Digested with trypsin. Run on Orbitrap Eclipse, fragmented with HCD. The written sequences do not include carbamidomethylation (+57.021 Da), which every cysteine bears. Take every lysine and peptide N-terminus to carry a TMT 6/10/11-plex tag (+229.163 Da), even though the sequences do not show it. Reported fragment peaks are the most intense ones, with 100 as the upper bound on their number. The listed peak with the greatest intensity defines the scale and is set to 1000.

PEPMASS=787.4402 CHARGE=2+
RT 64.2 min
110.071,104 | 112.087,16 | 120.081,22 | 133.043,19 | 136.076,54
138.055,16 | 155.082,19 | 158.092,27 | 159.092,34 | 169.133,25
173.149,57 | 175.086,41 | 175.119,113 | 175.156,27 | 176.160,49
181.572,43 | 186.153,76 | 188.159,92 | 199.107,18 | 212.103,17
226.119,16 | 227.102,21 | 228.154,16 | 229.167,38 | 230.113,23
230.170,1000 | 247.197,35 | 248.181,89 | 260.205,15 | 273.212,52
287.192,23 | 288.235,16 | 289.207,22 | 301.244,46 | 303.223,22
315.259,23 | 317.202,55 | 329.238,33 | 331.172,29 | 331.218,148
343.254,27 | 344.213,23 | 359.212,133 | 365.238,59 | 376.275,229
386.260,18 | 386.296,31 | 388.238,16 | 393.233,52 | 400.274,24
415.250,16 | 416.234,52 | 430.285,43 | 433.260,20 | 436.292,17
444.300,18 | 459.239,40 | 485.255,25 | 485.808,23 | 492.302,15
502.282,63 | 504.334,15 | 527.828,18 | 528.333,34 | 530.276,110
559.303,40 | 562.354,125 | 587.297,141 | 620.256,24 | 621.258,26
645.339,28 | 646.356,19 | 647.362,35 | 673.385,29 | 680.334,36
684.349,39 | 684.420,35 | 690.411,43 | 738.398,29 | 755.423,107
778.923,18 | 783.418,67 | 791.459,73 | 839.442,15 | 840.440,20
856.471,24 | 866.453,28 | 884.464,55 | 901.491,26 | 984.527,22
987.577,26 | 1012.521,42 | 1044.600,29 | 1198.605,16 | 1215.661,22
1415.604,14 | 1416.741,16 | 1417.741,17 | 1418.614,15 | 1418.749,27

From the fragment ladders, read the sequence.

A neutral mass of 1572.866 Da follows from the precursor at m/z 787.4402 with charge 2+.

The y ladder begins at 19.018 (water plus a proton) and is read from the C-terminus:
y1 376.275: +357.257 = K(+229.16)
y2 562.354: +186.079 = W
y3 690.411: +128.057 = Q
y4 791.459: +101.048 = T
y6 987.577: +196.118 = a gap consistent with P + V
y7 1044.600: +57.023 = G
y9 1215.661: +171.061 = a gap consistent with G + N
Final y -> MH+: 358.21 = E with the terminal +229.16

b series, N-terminal residue first, counted from a proton (1.007):
b1 359.212: +358.205 = E with the terminal +229.16
b2 416.234: +57.022 = G
b3 530.276: +114.042 = N
b4 587.297: +57.021 = G
b5 684.349: +97.052 = P
b6 783.418: +99.069 = V
b7 884.464: +101.046 = T
b8 1012.521: +128.057 = Q
b9 1198.605: +186.084 = W
Subtracting water and the last b ion from MH+: 357.26 = K(+229.16)

The assignment is EGNGPVTQWK, and calculation gives its mass as 1572.867 Da.

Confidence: 99%
Peak labels: 230.170 (whole tag), 376.275 (y1), 331.218 (a1), 587.297 (b4), 359.212 (b1), 562.354 (y2), 530.276 (b3), 755.423 (a6), 791.459 (y4), 783.418 (b6), 502.282 (a3), 884.464 (b7), 416.234 (b2), 690.411 (y3), 1012.521 (b8), 559.303 (a4), 684.349 (b5), 159.092 (imm(W)), 673.385 (y3-NH3), 1044.600 (y7), 866.453 (b7-H2O), 987.577 (y6), 856.471 (a7), 984.527 (a8), 1215.661 (y9), 778.923 (precursor-NH3++), 1198.605 (b9), 388.238 (a2)